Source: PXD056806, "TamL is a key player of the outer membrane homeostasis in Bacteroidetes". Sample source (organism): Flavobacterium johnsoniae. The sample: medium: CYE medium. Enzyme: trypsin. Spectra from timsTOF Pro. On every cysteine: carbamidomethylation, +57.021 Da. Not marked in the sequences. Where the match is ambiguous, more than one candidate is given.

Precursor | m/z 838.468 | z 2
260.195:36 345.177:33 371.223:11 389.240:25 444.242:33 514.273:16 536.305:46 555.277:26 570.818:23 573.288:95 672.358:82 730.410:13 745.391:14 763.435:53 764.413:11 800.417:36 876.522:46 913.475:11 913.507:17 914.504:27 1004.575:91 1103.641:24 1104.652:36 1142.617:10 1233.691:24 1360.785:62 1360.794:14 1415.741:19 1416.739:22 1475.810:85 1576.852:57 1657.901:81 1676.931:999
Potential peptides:
  VTDKEVQINIFEIK - 99%
Modifications: none; Elemental formula: C76H126N18O24; Monoisotopic mass: 1674.9192 Da; Residues the ladder does not order: I13-K14
Assignments: y2 +IK (260.195); y3 +E (389.240); y4 +F (536.305); y6 +NI (763.435); y7 +I (876.522); y8 +Q (1004.575); y9 +V (1103.641); y11 +KE (1360.785); y12 +D (1475.810); y13 +T (1576.852); b4 (444.242); b5 +E (573.288); b6 +V (672.358); b7 +Q (800.417); b8 +I (913.507); b9(2+) +N (514.273); b10(2+) +I (570.818); b12 +FE (1416.739); y3-H2O (371.223); b5-H2O (555.277); internal TDK (345.177)